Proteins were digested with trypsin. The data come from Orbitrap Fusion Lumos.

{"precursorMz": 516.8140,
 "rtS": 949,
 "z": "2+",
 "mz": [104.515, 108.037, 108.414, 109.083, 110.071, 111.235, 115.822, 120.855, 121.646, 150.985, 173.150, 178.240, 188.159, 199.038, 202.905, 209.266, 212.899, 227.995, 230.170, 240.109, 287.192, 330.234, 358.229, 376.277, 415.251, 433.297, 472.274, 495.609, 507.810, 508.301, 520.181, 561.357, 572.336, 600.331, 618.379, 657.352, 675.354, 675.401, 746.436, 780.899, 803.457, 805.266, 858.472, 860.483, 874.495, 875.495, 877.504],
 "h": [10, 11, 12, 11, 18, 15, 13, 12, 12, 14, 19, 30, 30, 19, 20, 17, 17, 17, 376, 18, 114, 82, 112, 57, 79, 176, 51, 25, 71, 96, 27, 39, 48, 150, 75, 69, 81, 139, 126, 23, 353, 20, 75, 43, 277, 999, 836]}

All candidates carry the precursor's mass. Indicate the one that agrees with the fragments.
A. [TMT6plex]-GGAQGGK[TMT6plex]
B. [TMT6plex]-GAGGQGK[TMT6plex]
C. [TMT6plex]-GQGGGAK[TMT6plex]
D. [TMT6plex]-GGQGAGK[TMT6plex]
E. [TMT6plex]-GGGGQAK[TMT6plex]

B: [TMT6plex]-GAGGQGK[TMT6plex].

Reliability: confident
Peaks accounted for: 230.170 (cleaved tag), 287.192 (b1), 330.234 (a2), 358.229 (b2), 376.277 (y1), 415.251 (b3), 433.297 (y2), 472.274 (b4), 507.810 (parent-H2O++), 508.301 (parent-NH3++), 561.357 (y3), 572.336 (a5), 600.331 (b5), 618.379 (y4), 657.352 (b6), 675.401 (y5), 746.436 (y6)